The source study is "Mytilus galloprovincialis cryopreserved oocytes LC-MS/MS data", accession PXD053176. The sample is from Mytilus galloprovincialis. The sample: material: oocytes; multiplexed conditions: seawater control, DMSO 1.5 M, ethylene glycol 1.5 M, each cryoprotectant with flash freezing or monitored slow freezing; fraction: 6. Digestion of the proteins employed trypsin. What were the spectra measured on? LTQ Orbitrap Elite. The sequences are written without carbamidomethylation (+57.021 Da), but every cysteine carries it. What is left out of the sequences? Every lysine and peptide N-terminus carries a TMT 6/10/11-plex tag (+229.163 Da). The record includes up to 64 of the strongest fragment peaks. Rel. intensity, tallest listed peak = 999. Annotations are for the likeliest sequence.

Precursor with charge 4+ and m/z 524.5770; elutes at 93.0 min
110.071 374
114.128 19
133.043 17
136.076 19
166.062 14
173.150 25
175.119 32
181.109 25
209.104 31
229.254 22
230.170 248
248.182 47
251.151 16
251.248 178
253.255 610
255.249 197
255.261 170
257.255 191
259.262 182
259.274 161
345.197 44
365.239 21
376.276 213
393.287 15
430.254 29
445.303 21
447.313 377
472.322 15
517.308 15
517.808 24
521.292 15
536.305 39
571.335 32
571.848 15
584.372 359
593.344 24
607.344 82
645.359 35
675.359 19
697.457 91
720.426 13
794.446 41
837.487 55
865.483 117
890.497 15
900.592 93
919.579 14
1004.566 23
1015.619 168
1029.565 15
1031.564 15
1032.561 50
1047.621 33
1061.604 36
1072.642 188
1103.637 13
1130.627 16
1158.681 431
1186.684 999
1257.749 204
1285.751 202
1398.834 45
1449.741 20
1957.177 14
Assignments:
b7	1186.684
y2	447.313
Imm-H	110.071
y3	584.372
intact tag	230.170
y1	376.276
b8	1285.751
b6	1072.642
b5	1015.619
b4	900.592
y4	697.457
b9	1398.834
HA internal	209.104
HA-CO internal	181.109
IH internal	251.151
b3^2+	393.287
Matches:
1. VKVDN(deam)GNVIIHAK, confident
Monoisotopic mass: 2094.2770 Da | Matched intensity: 50% | Cleavages seen: 10 of 12 | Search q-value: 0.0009 | Observed mass: 2094.279 Da | Order not fixed by the main ion series: V1-V3